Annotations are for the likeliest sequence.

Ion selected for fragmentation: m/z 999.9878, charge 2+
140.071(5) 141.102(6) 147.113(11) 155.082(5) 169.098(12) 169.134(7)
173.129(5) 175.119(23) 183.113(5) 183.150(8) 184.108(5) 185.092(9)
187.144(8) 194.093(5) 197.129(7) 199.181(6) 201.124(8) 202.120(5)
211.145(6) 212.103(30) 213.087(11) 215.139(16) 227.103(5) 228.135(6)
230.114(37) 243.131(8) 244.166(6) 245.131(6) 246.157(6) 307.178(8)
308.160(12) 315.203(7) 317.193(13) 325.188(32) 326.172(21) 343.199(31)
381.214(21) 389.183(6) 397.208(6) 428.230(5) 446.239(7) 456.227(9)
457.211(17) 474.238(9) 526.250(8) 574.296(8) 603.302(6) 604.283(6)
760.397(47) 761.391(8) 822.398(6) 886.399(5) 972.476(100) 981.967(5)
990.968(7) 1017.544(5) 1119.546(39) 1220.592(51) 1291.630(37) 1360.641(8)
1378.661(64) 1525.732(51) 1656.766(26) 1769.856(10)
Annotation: 175.119 [y1]; 246.157 [y2]; 317.193 [y3]; 446.239 [y4]; 574.296 [y5]; 760.397 [y7]; 972.476 [y9]; 1119.546 [y10]; 1220.592 [y11]; 1291.630 [y12]; 1378.661 [y13]; 1525.732 [y14]; 1656.766 [y15]; 1769.856 [y16]; 230.114 [b2]; 343.199 [b3]; 474.238 [b4]; 428.230 [y4-H2O]; 1360.641 [y13-H2O]; 212.103 [b2-H2O]; 213.087 [b2-NH3]; 325.188 [b3-H2O]; 326.172 [b3-NH3]; 456.227 [b4-H2O]; 457.211 [b4-NH3]; 603.302 [b5-H2O]; 604.283 [b5-NH3]; 202.120 [a2]; 315.203 [a3]; 187.144 [internal TL-CO]; 197.129 [internal TL-H2O]; 215.139 [internal TL]; 228.135 [internal VQ]; 245.131 [internal LM]
Suggested sequence: QTLMFSATFPDSVQEAAR
Confidence: secure
Other possibilities: nothing close
Molecular formula: C87H135N23O29S | Monoisotopic mass: 1997.9517 Da | Precursor mass error: +4.7 ppm | Matched intensity: 77% | Cleavages seen: 14 of 17 | Measured neutral mass: 1997.961 Da

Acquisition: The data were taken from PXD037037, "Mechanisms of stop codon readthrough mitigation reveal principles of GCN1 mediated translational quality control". Organisms in this study: Caenorhabditis elegans and Homo sapiens. Digestion was done with trypsin. Data were collected with HCD fragmentation on Q Exactive HF.